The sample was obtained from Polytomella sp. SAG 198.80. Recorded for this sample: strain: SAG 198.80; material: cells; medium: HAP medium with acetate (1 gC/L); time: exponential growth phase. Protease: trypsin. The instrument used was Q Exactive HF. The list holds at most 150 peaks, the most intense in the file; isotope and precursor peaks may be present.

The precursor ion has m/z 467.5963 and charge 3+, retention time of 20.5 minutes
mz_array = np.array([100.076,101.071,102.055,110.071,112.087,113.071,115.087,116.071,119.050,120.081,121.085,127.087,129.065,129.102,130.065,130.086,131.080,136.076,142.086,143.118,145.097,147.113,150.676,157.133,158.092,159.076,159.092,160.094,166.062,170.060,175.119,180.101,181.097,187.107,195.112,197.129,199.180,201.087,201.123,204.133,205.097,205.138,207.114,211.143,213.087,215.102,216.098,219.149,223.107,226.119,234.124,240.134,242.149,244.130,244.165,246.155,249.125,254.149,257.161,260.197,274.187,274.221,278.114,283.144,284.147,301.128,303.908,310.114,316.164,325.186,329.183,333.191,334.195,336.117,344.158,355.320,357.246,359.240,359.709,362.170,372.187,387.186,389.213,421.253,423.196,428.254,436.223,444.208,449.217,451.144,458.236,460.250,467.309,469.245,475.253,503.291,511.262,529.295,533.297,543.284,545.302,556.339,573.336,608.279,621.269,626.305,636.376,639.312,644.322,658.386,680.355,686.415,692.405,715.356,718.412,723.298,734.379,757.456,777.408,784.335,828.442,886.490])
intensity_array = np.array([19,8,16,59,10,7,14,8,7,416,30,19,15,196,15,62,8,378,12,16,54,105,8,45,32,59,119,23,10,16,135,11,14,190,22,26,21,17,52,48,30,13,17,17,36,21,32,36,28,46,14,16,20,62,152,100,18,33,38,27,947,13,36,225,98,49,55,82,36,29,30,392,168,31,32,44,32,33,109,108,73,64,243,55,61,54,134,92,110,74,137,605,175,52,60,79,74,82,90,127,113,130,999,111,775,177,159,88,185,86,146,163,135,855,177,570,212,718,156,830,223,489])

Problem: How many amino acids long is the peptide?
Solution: Residues: 13.

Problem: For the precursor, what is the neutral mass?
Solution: 1399.767 Da, where the mass equals 3 times (m/z − 1.00728).

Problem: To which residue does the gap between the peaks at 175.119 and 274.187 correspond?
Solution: The distance between the peaks is 99.068, which fits the residue mass of valine (V), 99.068.

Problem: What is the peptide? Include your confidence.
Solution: ATVDKEAILADVR [0.99]

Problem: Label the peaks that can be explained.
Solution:
  175.12 y1
  274.19 y2
  389.21 y3
  195.11 y3(2+)
  460.25 y4
  573.34 y5
  686.42 y6
  757.46 y7
  886.49 y8
  387.19 b4
  644.32 b6
  715.36 b7
  828.44 b8
  158.09 y1-NH3
  257.16 y2-NH3
  372.19 y3-NH3
  254.15 b3-H2O
  626.31 b6-H2O
  145.10 a2
  244.17 a3
  187.11 int. VD-CO
  201.09 int. EA
  201.12 int. TV
  215.10 int. VD
  244.13 int. DK
  329.18 int. KEA
  444.21 int. DKEA
  102.06 imm E
  112.09 imm R-NH3

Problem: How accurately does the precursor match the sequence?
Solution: Compared with the calculated m/z (467.5963), the error amounts to 0.0 ppm.

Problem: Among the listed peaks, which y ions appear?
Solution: y1, y2, y3, y4, y5, y6, y7 and y8.

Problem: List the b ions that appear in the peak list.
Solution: b4, b6, b7 and b8.